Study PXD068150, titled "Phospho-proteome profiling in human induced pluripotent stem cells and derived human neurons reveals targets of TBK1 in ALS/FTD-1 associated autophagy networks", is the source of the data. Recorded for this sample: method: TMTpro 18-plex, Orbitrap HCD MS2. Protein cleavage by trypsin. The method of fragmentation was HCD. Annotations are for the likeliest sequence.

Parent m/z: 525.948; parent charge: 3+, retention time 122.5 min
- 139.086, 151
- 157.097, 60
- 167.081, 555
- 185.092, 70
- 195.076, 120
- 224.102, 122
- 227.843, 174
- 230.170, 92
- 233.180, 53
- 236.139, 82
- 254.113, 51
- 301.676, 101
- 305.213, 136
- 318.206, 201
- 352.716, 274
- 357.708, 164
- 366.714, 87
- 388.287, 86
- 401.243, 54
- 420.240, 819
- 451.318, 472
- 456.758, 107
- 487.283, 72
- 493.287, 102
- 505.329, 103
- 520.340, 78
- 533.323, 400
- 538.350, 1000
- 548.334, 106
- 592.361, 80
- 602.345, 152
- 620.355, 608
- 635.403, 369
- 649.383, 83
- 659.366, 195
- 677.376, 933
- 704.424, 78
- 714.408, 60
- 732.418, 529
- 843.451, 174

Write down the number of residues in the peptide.
A total of 9 residues.

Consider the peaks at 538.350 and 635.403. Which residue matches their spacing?
The residue mass of proline (P) is 97.053, which matches the gap of 97.053.

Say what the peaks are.
451.32 is y1, 538.35 is y2, 635.40 is y3, 318.21 is y3++, 420.24 is b1, 533.32 is b2, 620.36 is b3, 677.38 is b4, 520.34 is y2-H2O, 704.42 is y4-H3PO4, 352.72 is y4-H3PO4++, 401.24 is y5-H3PO4++, 602.35 is b3-H2O, 659.37 is b4-H2O, 843.45 is b6-H3PO4, 505.33 is a2, 592.36 is a3, 649.38 is a4, 493.29 is precursor-H3PO4+++, 157.10 is int. PS-CO, 167.08 is int. PS-H2O, 185.09 is int. PS, 305.21 is tag ion

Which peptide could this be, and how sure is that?
[+304.2071]-DISGPS[+79.9663]PSK[+304.2071] (confident, 99%)

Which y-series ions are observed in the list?
y1, y2 and y3.

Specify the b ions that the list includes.
b1, b2, b3 and b4.